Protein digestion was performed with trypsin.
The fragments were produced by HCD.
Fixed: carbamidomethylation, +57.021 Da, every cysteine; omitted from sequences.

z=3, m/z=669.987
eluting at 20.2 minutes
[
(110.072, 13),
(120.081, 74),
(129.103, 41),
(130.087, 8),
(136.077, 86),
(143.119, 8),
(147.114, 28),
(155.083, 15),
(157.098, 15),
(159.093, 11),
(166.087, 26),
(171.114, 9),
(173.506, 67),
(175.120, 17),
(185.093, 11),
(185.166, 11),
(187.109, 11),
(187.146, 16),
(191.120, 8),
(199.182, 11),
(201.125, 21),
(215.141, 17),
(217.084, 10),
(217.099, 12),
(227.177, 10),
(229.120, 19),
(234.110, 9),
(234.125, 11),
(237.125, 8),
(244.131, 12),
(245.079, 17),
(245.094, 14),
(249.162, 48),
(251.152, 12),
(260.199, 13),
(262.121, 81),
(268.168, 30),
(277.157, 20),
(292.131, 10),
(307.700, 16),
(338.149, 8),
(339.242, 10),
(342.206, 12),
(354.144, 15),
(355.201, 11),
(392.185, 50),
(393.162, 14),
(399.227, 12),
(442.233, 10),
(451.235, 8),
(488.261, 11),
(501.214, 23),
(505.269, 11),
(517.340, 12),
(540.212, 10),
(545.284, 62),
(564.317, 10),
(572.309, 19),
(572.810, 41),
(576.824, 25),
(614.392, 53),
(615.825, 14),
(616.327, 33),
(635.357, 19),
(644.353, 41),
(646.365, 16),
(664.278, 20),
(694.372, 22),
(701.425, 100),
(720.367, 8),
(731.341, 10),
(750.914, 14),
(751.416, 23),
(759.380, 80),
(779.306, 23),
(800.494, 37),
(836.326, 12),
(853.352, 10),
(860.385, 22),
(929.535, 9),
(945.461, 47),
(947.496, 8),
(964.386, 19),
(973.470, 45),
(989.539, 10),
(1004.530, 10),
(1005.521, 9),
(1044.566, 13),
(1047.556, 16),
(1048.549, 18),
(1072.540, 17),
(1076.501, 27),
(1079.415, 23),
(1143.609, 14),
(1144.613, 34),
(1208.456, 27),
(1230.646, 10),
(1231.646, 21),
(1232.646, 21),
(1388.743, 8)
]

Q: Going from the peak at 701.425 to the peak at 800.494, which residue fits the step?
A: Subtraction gives 99.069, which matches the residue mass of valine (V) (99.068).

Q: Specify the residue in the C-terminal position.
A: Lysine [K].

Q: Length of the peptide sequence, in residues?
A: 18 residues long.

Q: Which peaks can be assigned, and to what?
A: 701.425 [y(7)]; 136.077 [Y immonium]; 120.081 [F immonium]; 614.392 [y(6)]; 129.103 [y(1)-H2O]; 800.494 [y(8)]; 147.114 [y(1)]; 1208.456 [b(10)]; 779.306 [b(6)]; 1079.415 [b(9)]; 501.214 [b(4)]; 664.278 [b(5)]; 964.386 [b(8)]; 307.700 [y(6) 2+]; 187.146 [y(3) 2+]; 354.144 [b(3)]; 1044.566 [y(10)]; 110.072 [H immonium]; 260.199 [y(2)]; 836.326 [b(7)]; 517.340 [y(5)]; 355.201 [int PSGL]; 540.212 [b(9) 2+]; 217.084 [b(2)]; 929.535 [y(9)]; 130.087 [y(1)-NH3]

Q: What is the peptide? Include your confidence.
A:
1. DTHFYDGQDEVSPSGLLK | 99%

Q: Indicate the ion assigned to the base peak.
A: It is y(7) at m/z 701.425: the last 7 residues (SPSGLLK), charge 1+.

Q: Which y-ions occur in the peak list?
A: y1, y2, y3, y5, y6, y7, y8, y9 and y10.

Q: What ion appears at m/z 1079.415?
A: That's b(9) at m/z 1079.415, in other words the first 9 residues (DTHFYDGQD), charge 1+.